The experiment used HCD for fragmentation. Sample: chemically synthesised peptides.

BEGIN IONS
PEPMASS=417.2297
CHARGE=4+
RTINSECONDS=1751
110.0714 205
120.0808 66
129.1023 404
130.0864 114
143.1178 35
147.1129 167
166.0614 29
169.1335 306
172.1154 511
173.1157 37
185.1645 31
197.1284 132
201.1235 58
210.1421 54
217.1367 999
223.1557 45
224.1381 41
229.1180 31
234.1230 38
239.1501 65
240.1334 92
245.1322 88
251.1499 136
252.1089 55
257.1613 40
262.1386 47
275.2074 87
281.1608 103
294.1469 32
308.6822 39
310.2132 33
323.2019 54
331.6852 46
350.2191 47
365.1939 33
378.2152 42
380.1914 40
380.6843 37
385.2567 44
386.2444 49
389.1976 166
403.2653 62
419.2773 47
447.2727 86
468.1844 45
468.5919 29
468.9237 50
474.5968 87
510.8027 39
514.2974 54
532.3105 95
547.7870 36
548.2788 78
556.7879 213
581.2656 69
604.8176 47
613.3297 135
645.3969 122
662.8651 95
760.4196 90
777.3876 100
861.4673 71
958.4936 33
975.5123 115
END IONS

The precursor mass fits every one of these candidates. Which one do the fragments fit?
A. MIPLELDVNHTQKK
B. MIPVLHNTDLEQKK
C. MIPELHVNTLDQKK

Chosen: B (MIPVLHNTDLEQKK).

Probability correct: 0.99
Peak labels: 147.1129 y1, 275.2074 y2, 403.2653 y3, 532.3105 y4, 645.3969 y5, 323.2019 y5(2+), 760.4196 y6, 861.4673 y7, 975.5123 y8, 556.7879 y9(2+), 613.3297 y10(2+), 662.8651 y11(2+), 474.5968 y12(3+), 245.1322 b2, 129.1023 y1-H2O, 130.0864 y1-NH3, 385.2567 y3-H2O, 386.2444 y3-NH3, 514.2974 y4-H2O, 958.4936 y8-NH3, 547.7870 y9-H2O(2+), 548.2788 y9-NH3(2+), 604.8176 y10-NH3(2+), 217.1367 a2, 169.1335 int(PV-CO), 197.1284 int(PV), 201.1235 int(DL-CO), 223.1557 int(LH-CO), 229.1180 int(DL), 251.1499 int(LH), 252.1089 int(HN), 257.1613 int(QK), 310.2132 int(IPV), 350.2191 int(VLH), 365.1939 int(LHN), 447.2727 int(PVLH), 468.1844 int(HNTD), 110.0714 imm H